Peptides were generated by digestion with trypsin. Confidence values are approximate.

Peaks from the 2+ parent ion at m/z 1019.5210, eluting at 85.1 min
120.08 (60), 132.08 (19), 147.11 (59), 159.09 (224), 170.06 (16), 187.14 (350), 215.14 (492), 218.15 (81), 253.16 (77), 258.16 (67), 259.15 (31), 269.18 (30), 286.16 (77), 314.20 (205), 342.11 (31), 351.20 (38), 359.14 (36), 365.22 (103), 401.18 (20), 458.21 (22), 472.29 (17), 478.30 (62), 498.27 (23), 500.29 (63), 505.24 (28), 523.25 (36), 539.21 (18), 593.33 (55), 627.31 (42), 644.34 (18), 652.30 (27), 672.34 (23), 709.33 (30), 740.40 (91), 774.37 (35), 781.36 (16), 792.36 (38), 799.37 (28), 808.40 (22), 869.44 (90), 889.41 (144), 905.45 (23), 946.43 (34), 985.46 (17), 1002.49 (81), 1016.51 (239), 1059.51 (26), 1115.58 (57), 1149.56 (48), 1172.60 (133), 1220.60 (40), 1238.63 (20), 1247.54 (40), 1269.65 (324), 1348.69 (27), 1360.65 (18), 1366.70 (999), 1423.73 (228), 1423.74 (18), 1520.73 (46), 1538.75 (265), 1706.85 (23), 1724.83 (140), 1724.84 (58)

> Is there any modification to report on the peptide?
Yes, it carries deamidation on N5.

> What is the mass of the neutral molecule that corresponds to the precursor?
Neutral mass = 2 × (m/z − 1.00728) = 2037.027 Da.

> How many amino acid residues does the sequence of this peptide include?
Number of residues: 18.

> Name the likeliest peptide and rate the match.
#1 TIVWN(deam)GPPGVFEFDIFAK (prob. 99%)

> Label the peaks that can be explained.
120.08 -> immonium F, 147.11 -> y1, 159.09 -> immonium W, 215.14 -> b2, 218.15 -> y2, 258.16 -> internal VW-CO, 286.16 -> internal VW, 314.20 -> b3, 351.20 -> internal PPGV, 365.22 -> y3, 472.29 -> a4, 478.30 -> y4, 498.27 -> internal PPGVF, 500.29 -> b4, 523.25 -> internal VFEF, 539.21 -> internal FEFD, 593.33 -> y5, 627.31 -> internal PPGVFE, 644.34 -> a6, 672.34 -> b6, 740.40 -> y6, 869.44 -> y7, 905.45 -> b9-H2O, 1016.51 -> y8, 1115.58 -> y9, 1172.60 -> y10, 1269.65 -> y11, 1348.69 -> y12-H2O, 1366.70 -> y12, 1423.73 -> y13, 1520.73 -> y14-H2O, 1538.75 -> y14, 1724.83 -> y15

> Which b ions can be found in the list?
b2, b3, b4 and b6.

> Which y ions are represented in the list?
y1, y2, y3, y4, y5, y6, y7, y8, y9, y10, y11, y12, y13, y14 and y15.

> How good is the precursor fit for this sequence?
Expected m/z 1019.5197; deviation +1.3 ppm.